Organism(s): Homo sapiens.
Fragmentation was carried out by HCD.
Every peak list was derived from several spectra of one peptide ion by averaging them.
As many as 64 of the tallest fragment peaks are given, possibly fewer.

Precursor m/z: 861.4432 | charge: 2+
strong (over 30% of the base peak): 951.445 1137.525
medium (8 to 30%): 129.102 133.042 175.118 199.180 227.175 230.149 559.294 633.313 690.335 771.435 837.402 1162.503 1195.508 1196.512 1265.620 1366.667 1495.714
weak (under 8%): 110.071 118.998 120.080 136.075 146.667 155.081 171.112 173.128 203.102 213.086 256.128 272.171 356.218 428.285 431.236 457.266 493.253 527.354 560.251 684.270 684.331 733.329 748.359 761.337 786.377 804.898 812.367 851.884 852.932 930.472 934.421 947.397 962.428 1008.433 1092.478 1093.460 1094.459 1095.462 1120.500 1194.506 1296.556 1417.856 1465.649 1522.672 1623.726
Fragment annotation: 120.080 -> F immonium | 175.118 -> y1 | 199.180 -> a2 | 227.175 -> b2 | 230.149 -> int. TK | 356.218 -> b3 | 431.236 -> y3 | 457.266 -> b4 | 559.294 -> y4 | 633.313 -> y9(2+) | 690.335 -> y5 | 748.359 -> y11(2+) | 771.435 -> b6 | 804.898 -> y12(2+) | 837.402 -> y6 | 852.932 -> parent-NH3(2+) | 934.421 -> y7-NH3 | 951.445 -> y7 | 1120.500 -> y8-NH3 | 1137.525 -> y8 | 1265.620 -> y9 | 1366.667 -> y10 | 1495.714 -> y11
Possible sequences:
* LLETKWNFMQQQR | secure
Monoisotopic mass: 1720.8719 Da; Explained intensity: 60%; Bond coverage: 11 of 12